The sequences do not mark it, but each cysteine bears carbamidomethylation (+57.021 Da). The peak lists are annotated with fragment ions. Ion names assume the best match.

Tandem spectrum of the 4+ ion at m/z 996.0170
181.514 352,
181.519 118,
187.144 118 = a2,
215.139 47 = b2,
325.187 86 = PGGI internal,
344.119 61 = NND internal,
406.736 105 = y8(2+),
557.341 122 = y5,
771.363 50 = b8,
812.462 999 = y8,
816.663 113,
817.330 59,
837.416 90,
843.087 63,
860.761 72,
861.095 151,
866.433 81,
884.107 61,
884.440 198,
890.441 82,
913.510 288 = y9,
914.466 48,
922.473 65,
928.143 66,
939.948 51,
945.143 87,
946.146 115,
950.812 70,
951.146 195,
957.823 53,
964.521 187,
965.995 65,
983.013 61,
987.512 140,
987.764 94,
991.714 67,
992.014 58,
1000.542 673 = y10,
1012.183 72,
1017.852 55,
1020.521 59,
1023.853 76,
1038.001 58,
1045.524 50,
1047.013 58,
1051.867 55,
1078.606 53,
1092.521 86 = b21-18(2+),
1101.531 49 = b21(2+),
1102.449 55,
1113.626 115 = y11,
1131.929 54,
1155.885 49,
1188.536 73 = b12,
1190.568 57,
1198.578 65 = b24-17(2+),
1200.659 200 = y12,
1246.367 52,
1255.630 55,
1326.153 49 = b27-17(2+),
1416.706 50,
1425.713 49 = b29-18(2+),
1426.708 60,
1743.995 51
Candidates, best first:
#1 TLNNDAAAAMSQYNTRPLPATPGGIAALSISTPASPLTAR (fairly high, 90%)
Molecular formula: C171H282N50O57S
Monoisotopic mass: 3980.0426 Da
Precursor error: -0.9 ppm
Explained intensity: 45%
Bond coverage: 10 of 39
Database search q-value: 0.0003
Protein: Uncharacterized protein (CHLRE_12g531800v5, A8IVW2)
Protein's organism: Chlamydomonas reinhardtii
Residues the ladder does not order: T1-L2, N3-A8, A9-Q12, Y13-T21, P22-L28, P33-S35, P36-R40

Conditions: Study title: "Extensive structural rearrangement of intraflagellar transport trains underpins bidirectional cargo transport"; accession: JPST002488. The sample derives from Chlamydomonas reinhardtii. The sample: strain: CC-4422 (dhc1b-3, mt+); genotype: dhc1b-3 temperature-sensitive dynein-2 heavy chain mutant; material: cilia; treatment: 34 °C for 10 hours, in situ DSSO cross-linking; medium: Tris-acetate-phosphate (TAP); extract: DSSO cross-linked peptides, size exclusion chromatography fraction; fraction: SEC B2. Proteins were cut into peptides with trypsin. Instrument of acquisition: Orbitrap Eclipse.